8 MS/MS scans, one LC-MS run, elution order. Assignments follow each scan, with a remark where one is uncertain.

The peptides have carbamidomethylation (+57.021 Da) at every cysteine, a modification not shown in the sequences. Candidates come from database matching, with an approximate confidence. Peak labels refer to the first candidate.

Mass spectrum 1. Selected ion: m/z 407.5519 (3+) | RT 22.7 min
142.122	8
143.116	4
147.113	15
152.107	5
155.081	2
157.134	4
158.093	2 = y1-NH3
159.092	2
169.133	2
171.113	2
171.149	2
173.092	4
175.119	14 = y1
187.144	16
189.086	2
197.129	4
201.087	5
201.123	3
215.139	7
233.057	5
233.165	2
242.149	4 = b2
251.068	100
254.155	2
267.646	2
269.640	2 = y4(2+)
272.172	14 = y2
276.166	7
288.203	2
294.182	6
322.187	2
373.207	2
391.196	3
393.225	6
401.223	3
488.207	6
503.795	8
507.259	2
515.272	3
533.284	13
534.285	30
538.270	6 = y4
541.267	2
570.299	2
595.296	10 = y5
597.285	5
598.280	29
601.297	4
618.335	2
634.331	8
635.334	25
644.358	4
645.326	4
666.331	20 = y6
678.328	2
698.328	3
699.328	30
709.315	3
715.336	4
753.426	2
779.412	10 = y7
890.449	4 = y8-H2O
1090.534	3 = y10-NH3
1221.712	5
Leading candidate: LQAEIAGHEPR
How sure: 99%
Mods: none
Chemical formula: C52H85N17O17
Calculated mass: 1219.6309 Da
Protein: Spectrin alpha chain, non-erythrocytic 1 (SPTAN1, Q13813)
Taxon: Homo sapiens
Termini: one end was not made by the enzyme

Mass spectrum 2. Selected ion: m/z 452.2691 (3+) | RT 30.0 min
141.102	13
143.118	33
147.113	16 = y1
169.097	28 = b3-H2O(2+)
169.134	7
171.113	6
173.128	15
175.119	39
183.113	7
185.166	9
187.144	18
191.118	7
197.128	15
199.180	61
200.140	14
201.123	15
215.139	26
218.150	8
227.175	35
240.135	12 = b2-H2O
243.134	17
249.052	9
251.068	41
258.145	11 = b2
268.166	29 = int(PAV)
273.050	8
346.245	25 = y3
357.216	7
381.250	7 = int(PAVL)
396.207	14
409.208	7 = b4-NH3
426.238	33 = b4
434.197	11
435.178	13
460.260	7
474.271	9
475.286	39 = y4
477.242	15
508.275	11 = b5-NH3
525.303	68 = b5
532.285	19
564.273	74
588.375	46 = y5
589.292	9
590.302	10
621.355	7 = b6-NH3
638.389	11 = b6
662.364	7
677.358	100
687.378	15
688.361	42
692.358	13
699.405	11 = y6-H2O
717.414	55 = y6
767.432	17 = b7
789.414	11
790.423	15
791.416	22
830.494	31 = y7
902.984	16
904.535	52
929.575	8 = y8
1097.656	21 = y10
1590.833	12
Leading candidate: KEPAVLELEGK(+14.02)K
How sure: 85%
Mods: methylation on K11
Chemical formula: C61H107N15O19
Calculated mass: 1353.7868 Da
Protein: Adenylyl cyclase-associated protein 1 (CAP1, Q01518)
Taxon: Homo sapiens

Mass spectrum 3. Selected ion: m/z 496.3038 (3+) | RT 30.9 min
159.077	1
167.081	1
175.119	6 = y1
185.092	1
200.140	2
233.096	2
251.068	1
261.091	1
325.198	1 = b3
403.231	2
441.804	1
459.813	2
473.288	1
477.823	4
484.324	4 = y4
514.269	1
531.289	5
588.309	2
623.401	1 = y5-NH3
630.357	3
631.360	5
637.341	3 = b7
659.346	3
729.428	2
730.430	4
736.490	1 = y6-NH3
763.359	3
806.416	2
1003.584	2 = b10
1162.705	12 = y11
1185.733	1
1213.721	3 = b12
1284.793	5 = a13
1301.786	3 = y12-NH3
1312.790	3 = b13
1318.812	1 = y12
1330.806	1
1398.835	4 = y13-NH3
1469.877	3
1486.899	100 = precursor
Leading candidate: APRPASGPIRPIVR
How sure: 90%
Mods: none
Chemical formula: C66H115N23O16
Calculated mass: 1485.8892 Da
Protein: Large ribosomal subunit protein eL13 (RPL13, P26373)
Taxon: Homo sapiens
Termini: one end was not made by the enzyme

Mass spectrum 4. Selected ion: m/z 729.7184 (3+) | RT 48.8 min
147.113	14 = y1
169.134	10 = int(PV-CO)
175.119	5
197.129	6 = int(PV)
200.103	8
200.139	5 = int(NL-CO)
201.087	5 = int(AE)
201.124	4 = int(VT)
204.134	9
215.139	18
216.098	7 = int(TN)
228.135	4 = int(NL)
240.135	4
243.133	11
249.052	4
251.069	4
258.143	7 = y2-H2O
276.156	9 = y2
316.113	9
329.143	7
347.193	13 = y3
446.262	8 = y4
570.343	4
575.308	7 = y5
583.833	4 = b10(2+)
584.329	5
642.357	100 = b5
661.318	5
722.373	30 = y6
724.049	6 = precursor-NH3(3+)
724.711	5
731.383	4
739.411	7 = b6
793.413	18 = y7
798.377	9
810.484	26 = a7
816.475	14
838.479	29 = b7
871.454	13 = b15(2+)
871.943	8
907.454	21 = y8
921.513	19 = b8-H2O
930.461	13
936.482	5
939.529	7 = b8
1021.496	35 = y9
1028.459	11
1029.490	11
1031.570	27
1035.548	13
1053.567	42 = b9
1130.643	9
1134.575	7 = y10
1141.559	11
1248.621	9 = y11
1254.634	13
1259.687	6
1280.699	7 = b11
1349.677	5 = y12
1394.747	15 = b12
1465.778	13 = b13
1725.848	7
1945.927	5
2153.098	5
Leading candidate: LRK(+14.02)DDPVTNLNNAFEVAEK
How sure: 65%
Not ruled out: LR(+14.02)KDDPVTNLNNAFEVAEK (confidence 10%); LRKD(+14.02)DPVTNLNNAFEVAEK (confidence 5%); LRKDD(+14.02)PVTNLNNAFEVAEK (confidence 5%)
Positional isomers that this scan does not fully resolve.
Protein: Alpha-actinin-4 (ACTN4, O43707)
Taxon: Homo sapiens

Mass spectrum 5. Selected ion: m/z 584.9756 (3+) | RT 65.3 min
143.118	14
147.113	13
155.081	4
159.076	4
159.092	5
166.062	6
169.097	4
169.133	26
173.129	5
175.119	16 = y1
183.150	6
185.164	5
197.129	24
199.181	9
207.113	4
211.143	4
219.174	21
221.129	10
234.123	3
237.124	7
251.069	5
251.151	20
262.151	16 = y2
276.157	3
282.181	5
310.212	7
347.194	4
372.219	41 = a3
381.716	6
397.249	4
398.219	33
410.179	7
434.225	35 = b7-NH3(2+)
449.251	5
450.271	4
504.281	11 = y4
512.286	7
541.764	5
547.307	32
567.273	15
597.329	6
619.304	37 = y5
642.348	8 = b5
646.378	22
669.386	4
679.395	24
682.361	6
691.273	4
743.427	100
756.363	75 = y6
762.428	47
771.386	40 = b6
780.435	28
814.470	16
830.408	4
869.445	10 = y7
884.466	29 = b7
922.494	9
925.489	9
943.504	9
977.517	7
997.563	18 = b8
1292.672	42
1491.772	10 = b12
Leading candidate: K(+14.02)QELEEILHDLESR
How sure: 90%
Mods: methylation on K1
Chemical formula: C75H125N21O27
Calculated mass: 1751.9054 Da
Protein: Myosin-10 (MYH10, P35580)
Taxon: Homo sapiens

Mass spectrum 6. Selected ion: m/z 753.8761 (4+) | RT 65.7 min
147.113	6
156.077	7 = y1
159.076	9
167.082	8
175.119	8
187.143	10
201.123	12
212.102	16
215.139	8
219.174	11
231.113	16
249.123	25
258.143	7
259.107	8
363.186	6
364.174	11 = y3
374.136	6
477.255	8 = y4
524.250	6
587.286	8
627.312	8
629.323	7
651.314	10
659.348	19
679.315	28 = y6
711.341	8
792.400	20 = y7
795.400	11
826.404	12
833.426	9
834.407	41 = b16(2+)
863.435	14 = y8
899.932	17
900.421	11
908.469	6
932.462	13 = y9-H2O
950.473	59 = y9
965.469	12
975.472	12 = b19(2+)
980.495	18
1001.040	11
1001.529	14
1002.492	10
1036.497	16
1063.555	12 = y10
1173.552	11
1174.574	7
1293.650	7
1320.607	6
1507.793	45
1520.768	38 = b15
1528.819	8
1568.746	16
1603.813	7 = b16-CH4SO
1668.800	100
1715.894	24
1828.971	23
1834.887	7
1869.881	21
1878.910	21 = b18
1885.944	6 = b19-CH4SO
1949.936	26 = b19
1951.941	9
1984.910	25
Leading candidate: KVADALTNAVAHVDDM(+15.99)PNALSALSDLHAH
How sure: 75%
Not ruled out: KVADALTNAVAHVDDMP(+15.99)NALSALSDLHAH (confidence 10%)
Positional isomers that this scan does not fully resolve.
Protein: Hemoglobin subunit alpha (HBA1, P69905)
Taxon: Homo sapiens

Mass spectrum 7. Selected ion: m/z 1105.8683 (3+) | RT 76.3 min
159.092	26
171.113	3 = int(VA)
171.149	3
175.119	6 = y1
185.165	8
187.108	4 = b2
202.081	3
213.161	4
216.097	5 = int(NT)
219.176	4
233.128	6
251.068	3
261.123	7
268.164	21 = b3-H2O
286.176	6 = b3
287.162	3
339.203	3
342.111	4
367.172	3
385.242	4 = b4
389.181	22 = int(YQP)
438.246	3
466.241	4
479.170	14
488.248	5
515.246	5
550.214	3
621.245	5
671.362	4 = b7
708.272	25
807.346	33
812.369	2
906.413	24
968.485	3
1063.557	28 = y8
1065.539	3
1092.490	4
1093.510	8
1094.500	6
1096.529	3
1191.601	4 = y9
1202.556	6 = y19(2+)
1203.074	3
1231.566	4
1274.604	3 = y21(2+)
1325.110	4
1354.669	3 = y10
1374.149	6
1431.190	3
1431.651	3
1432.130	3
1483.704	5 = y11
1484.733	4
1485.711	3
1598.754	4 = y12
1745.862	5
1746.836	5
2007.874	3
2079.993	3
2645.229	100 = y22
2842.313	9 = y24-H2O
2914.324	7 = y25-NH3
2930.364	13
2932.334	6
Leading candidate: VSVVANTPSGPVEAFDFDEYQPEMLEK(+14.02)FR
How sure: 30%

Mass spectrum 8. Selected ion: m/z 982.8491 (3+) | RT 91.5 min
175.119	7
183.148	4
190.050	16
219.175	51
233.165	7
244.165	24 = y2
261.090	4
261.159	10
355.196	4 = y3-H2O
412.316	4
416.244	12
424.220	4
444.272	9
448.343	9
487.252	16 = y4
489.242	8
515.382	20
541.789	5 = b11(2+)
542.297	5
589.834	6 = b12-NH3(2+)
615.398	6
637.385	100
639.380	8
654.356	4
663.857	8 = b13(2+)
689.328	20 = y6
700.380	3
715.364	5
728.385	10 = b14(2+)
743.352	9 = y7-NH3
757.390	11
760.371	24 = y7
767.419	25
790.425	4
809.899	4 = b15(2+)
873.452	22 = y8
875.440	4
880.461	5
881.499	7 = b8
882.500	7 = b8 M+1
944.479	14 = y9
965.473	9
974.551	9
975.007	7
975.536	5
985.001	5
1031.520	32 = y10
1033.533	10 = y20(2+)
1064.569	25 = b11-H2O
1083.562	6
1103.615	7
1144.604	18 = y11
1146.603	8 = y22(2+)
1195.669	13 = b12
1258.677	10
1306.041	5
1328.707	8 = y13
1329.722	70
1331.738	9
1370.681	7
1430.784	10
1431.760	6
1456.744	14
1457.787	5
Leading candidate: K(+27.99)SGEKPLLGGSLMEYAILSAIAAMNEPK
How sure: 75%
Not ruled out: KSGEK(+27.99)PLLGGSLMEYAILSAIAAMNEPK (confidence 10%)
Positional isomers that this scan does not fully resolve.
Protein: Heterochromatin protein 1-binding protein 3 (HP1BP3, Q5SSJ5)
Taxon: Homo sapiens

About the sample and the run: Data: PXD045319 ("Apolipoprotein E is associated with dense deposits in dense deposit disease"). Species: Homo sapiens. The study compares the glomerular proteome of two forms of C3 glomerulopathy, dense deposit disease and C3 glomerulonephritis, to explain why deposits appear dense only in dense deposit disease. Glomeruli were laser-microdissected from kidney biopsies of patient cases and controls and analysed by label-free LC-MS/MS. Digested with trypsin.